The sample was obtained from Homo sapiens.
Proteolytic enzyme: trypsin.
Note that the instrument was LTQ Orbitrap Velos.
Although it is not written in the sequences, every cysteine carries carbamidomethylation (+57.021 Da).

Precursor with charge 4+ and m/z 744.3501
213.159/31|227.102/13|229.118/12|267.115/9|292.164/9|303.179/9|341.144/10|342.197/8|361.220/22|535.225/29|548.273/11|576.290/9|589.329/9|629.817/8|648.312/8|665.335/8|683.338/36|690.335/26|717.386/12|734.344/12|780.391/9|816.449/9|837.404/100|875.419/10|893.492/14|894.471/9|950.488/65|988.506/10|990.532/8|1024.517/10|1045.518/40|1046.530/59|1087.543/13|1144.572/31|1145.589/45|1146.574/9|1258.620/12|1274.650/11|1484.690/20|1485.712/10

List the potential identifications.
- YKVEYPIMYSTDPENGHIFNCIQR, 0.99

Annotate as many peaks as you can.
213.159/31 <n/a>|227.102/13 <internal-PE>|229.118/12 <internal-VE>|267.115/9 <n/a>|292.164/9 <b2>|303.179/9 <y2>|341.144/10 <internal-PEN>|342.197/8 <n/a>|361.220/22 <n/a>|535.225/29 <internal-PENGH>|548.273/11 <n/a>|576.290/9 <y4>|589.329/9 <n/a>|629.817/8 <y10++>|648.312/8 <internal-PENGHI>|665.335/8 <b5-H2O>|683.338/36 <b5>|690.335/26 <y5>|717.386/12 <n/a>|734.344/12 <y12-NH3++>|780.391/9 <b6>|816.449/9 <n/a>|837.404/100 <y6>|875.419/10 <n/a>|893.492/14 <b7>|894.471/9 <n/a>|950.488/65 <y7>|988.506/10 <n/a>|990.532/8 <n/a>|1024.517/10 <b8>|1045.518/40 <n/a>|1046.530/59 <n/a>|1087.543/13 <y8>|1144.572/31 <y9>|1145.589/45 <n/a>|1146.574/9 <n/a>|1258.620/12 <y10>|1274.650/11 <n/a>|1484.690/20 <y12>|1485.712/10 <n/a>
Apparently also in the isolation window: LVEVGGDVQLDSVR, 2+, precursor 743.40. Ions: b2 = 213.159; y3 = 361.220; y5 = 589.329; y6 = 717.386; y9 = 988.506